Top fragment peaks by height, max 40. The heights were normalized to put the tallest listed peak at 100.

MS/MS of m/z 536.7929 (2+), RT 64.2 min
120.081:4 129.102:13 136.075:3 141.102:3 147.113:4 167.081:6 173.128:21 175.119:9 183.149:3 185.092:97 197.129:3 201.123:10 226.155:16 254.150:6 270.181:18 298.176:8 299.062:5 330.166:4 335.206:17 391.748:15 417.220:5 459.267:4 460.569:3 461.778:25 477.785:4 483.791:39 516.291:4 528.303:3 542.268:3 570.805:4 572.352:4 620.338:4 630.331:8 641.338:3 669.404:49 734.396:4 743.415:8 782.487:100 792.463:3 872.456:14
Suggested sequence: SIELNVNQR (0.90)
Molecular formula: C44H77N15O16
Calculated mass: 1071.5673 Da
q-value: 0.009
Species: [Clostridium] asparagiforme
Measured neutral mass: 1071.571 Da
Residues whose order the peaks leave open: S1-I2, N7-Q8
Peaks accounted for: 173.128: a2; 175.119: y1; 201.123: b2; 330.166: b3; 417.220: y3; 516.291: y4; 630.331: y5; 743.415: y6; 872.456: y7

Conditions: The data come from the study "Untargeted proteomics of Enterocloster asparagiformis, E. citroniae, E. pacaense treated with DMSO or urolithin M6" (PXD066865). Experimental condition: material: cell lysate; treatment: vehicle (DMSO); time: 4 h. Digested with trypsin. Analysis was carried out on Orbitrap Fusion.